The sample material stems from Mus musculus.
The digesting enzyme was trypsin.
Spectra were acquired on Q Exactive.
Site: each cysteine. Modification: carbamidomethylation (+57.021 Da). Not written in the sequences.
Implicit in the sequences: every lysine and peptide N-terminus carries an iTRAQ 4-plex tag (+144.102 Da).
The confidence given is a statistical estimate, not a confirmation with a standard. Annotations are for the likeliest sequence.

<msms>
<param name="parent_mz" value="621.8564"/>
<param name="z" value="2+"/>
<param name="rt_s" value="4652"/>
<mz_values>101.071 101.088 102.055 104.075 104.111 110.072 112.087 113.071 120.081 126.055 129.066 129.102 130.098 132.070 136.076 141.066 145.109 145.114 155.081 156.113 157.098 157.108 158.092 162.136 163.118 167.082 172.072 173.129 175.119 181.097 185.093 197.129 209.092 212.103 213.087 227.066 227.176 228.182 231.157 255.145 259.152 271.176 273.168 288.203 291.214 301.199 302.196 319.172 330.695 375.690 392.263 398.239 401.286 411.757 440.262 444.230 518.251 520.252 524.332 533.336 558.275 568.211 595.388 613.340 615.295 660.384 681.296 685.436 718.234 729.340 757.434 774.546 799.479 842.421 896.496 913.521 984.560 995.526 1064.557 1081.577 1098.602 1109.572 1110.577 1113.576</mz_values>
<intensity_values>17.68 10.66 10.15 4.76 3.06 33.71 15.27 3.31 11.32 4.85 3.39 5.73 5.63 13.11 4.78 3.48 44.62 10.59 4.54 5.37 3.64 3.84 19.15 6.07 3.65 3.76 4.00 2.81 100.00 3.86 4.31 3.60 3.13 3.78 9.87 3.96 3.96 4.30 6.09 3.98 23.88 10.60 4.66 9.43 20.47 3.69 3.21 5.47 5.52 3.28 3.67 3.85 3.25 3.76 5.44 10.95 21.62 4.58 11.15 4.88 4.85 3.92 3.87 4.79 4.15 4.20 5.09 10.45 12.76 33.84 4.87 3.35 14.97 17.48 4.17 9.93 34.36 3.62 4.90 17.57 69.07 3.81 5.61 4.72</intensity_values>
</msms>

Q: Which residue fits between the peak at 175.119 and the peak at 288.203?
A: Measured gap 113.084 versus residue mass 113.084: a match to leucine or isoleucine (L/I).

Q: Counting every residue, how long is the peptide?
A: A total of 10 residues.

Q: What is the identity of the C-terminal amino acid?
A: R (arginine).

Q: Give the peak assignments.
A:
y1 +R 175.119
y2 +L 288.203
y3 +L 401.286
y6 +GNL 685.436
y7 +N 799.479
y8 +N 913.521
y9 +A 984.560
b1 +N 259.152
b3 +AN 444.230
b4 +N 558.275
b5 +G 615.295
b6 +N 729.340
b7 +L 842.421
y1-18 157.108
y1-17 158.092
y2-17 271.176
y8-17 896.496
a1 231.157
a2 302.196
parent-17(2+) 613.340
internal GNLL 398.239
imm R-17 112.087
whole tag 145.109

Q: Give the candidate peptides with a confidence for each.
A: NANNGNLLLR, 0.99